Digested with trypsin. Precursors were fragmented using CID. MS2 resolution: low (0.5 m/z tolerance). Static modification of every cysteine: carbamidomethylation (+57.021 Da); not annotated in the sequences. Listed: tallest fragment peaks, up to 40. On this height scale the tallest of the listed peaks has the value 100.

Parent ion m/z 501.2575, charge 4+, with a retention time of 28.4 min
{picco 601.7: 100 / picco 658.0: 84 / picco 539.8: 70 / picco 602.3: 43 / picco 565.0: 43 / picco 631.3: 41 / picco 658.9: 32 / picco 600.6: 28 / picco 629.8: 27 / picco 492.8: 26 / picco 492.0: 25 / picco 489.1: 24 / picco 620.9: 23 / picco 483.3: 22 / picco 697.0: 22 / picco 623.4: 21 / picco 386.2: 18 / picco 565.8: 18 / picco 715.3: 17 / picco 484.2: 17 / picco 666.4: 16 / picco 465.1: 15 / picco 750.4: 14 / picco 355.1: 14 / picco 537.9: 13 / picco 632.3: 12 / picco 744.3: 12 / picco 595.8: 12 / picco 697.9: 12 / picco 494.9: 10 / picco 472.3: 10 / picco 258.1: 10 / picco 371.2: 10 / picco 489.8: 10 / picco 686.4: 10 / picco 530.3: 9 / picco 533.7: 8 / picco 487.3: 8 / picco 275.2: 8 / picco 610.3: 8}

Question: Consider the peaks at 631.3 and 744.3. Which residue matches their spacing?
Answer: The residue matching the gap of 113.0 is leucine or isoleucine (L/I), residue mass 113.1.

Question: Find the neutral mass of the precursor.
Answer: The value is 2001.001 Da, the product of (m/z − 1.00728) and 4.

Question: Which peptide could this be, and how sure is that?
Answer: AKADSHFADMPSLQVEKK 0.99

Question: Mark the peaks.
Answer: 601.7 is y16+++, 539.8 is y14+++, 631.3 is y5, 629.8 is b12++, 697.0 is y12++, 623.4 is y11++, 386.2 is b4 or y3-H2O, 465.1 is y8++ or y12+++, 750.4 is b14++, 537.9 is b10++, 632.3 is y5 iso1, 744.3 is y6, 472.3 is b9++, 686.4 is b13++, 530.3 is y9++, 275.2 is y2, 610.3 is b6

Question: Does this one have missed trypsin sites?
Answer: 2, namely after K2 and K17.